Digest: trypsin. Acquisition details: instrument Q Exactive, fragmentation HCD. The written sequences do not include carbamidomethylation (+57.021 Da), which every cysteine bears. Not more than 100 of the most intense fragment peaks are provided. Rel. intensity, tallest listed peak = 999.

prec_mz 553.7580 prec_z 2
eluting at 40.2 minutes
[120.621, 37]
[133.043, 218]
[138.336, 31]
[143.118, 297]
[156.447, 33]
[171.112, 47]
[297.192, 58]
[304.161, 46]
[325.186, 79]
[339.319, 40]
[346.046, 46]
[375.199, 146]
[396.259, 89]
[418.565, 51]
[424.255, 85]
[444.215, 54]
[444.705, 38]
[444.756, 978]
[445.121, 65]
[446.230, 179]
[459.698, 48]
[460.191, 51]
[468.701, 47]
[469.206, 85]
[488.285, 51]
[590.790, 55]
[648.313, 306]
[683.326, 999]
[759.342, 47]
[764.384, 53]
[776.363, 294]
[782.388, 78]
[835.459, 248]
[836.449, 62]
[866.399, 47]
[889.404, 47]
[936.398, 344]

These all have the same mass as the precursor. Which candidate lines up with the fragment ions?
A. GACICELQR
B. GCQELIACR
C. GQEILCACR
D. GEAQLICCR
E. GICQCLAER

It's E: GICQCLAER. Matched b and y ions: 0 for A, 0 for B, 0 for C, 0 for D and 8 for E.

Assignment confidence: 99%
Fragment annotation:
imm(C(cam)) 133.04
a2 143.12
b2 171.11
y2 304.16
y3 375.20
y7-H2O²⁺ 459.70
y7-NH3²⁺ 460.19
y7²⁺ 468.70
y4 488.29
y5 648.31
y6-NH3 759.34
y6 776.36
y7 936.40